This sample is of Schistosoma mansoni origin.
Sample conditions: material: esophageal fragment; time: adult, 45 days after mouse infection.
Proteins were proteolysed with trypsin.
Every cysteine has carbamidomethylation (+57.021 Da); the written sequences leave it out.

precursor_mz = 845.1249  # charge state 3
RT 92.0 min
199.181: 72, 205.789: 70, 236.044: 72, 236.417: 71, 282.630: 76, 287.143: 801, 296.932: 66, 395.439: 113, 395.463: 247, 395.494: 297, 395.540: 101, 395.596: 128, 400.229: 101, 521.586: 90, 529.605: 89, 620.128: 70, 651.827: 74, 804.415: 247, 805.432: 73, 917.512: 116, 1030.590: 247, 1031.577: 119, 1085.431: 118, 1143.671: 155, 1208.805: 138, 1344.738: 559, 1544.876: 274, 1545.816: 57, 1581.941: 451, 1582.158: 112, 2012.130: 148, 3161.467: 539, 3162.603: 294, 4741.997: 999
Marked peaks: 287.143 = b2 | 400.229 = b3 | 804.415 = y7 | 917.512 = y8 | 1030.590 = y9 | 1143.671 = y10 | 1344.738 = y12 | 1544.876 = y14
Assignment: [Acetyl]-MLLEPSLYSINSILILDSEGKR
Match confidence: fairly high
Chemical formula: C113H189N27O36S
Monoisotopic mass: 2532.3509 Da
Mass error: +0.8 ppm
Intensity explained: 35%
Bond coverage: 8 of 21
Residues whose order the peaks leave open: M1-L2, E4-Y8, S9-I10, N11-S12, L16-R22